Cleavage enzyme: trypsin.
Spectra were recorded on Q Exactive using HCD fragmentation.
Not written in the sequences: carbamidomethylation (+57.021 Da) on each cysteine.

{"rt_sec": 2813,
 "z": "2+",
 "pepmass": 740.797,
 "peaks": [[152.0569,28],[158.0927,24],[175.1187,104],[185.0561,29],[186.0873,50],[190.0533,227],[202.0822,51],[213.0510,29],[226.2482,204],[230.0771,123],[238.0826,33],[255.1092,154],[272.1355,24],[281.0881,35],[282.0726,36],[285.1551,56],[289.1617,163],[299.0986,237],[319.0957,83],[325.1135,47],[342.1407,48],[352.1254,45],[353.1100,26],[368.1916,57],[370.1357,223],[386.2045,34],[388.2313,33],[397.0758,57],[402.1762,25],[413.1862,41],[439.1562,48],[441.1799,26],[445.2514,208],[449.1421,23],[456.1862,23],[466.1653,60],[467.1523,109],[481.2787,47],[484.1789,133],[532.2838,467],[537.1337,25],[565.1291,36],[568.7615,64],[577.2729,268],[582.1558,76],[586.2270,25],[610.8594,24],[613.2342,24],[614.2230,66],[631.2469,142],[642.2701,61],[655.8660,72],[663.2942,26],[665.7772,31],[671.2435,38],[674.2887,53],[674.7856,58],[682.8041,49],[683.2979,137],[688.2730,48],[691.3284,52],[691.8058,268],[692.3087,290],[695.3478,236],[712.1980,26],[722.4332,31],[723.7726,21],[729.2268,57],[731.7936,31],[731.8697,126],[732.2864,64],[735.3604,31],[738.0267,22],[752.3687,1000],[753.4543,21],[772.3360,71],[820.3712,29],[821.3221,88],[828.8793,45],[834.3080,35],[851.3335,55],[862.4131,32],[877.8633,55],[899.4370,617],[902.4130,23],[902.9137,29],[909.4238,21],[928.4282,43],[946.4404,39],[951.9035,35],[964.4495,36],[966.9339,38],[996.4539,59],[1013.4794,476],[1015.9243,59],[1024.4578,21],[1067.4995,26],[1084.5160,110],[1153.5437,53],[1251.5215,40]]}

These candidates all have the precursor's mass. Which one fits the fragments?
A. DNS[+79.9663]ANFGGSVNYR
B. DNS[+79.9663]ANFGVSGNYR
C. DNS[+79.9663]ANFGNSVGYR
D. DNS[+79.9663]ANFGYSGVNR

D = DNS[+79.9663]ANFGYSGVNR.

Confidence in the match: very high, 99%
Peak labels: {"y1-NH3": 158.0927, "y1": 175.1187, "internal-AN": 186.0873, "a2": 202.0822, "b2-NH3": 213.0510, "b2": 230.0771, "y2-NH3": 272.1355, "y2": 289.1617, "b3-H3PO4": 299.0986, "b4-H3PO4": 370.1357, "y3": 388.2313, "b3": 397.0758, "y4": 445.2514, "b5-H3PO4": 484.1789, "y5": 532.2838, "b5-NH3": 565.1291, "y11-H3PO4^2": 577.2729, "b5": 582.1558, "b6-H3PO4": 631.2469, "b7-H3PO4": 688.2730, "precursor-H3PO4^2": 691.8058, "precursor-H3PO4^2 M+1": 692.3087, "y6": 695.3478, "b6-NH3": 712.1980, "b6": 729.2268, "precursor-H2O^2": 731.7936, "precursor-NH3^2": 732.2864, "y7": 752.3687, "b8-H3PO4": 851.3335, "y8": 899.4370, "y9-NH3": 996.4539, "y9": 1013.4794, "y10-NH3": 1067.4995, "y10": 1084.5160, "y11-H3PO4": 1153.5437, "y11": 1251.5215}